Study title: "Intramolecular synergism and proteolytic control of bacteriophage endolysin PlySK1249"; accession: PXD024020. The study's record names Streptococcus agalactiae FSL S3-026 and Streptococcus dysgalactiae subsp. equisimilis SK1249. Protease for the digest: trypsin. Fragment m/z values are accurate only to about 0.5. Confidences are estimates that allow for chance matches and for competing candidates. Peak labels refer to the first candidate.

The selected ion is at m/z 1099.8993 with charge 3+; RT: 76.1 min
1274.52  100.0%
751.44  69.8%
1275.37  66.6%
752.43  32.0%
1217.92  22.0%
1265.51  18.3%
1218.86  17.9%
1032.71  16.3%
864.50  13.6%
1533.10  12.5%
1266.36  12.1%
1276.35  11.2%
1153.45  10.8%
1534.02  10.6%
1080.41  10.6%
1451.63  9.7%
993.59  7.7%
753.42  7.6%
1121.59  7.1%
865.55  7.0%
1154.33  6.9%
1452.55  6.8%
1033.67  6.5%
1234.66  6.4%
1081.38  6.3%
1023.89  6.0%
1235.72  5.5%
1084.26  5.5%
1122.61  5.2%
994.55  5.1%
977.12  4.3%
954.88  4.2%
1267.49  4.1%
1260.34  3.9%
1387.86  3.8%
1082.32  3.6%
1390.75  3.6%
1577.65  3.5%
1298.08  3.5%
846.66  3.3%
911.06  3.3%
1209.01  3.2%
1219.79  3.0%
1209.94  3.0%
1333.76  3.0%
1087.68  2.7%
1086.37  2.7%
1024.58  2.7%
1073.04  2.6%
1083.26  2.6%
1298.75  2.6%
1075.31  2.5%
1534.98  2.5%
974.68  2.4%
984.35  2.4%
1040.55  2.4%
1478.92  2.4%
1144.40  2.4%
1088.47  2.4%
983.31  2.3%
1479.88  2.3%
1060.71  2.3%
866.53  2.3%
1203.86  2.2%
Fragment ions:
ion	m/z
y6+	751.44
y6+ isotope	752.43
y7+	864.50
y7+ isotope	865.55
b17++	911.06
b20++	1032.71
b21-H2O++ or b21-NH3++	1080.41
y9+	1121.59
y9+ isotope	1122.61
b22++	1153.45
b23++	1217.92
y10+	1234.66
y10+ isotope	1235.72
b24-H2O++ or b24-NH3++	1265.51
b24++	1274.52
y11+	1333.76
y12+	1390.75
b27++	1451.63
b28++	1533.10
Matches:
1. AADVFSLPHDQLGQLVESGVIQEIPEQYSK	90%
Error: +5.9 ppm; Bonds covered: 10 of 29; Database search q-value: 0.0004; Taxon: Streptococcus agalactiae